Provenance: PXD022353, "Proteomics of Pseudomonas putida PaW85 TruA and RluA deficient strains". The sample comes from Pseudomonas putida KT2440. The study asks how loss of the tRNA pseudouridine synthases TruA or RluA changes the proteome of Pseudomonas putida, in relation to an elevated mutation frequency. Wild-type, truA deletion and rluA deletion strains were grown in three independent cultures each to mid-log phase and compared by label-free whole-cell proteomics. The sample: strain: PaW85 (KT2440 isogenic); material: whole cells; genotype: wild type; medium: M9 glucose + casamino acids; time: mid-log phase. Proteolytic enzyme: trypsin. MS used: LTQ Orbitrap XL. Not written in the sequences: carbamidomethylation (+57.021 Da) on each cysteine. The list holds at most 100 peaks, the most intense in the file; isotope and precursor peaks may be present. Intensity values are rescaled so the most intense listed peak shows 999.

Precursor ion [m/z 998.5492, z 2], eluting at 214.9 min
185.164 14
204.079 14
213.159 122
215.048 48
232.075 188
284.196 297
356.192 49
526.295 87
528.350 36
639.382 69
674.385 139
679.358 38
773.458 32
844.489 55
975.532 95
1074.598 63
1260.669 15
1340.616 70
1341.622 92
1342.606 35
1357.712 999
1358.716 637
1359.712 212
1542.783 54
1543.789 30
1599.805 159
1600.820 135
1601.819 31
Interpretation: VLALGGQPGEVMAVGSELIR (confidence 99%)
PTMs: none
Cleavages seen: 11 of 19
Assigned peaks:
185.164 a2
213.159 b2
284.196 b3
356.192 internal-LGGQ
639.382 b7
674.385 y6
679.358 y13++
773.458 y7
844.489 y8
975.532 y9
1074.598 y10
1260.669 y12
1357.712 y13
1358.716 y13 iso1
1359.712 y13 iso2
1542.783 y15
1543.789 y15 iso1
1599.805 y16
1600.820 y16 iso1
1601.819 y16 iso2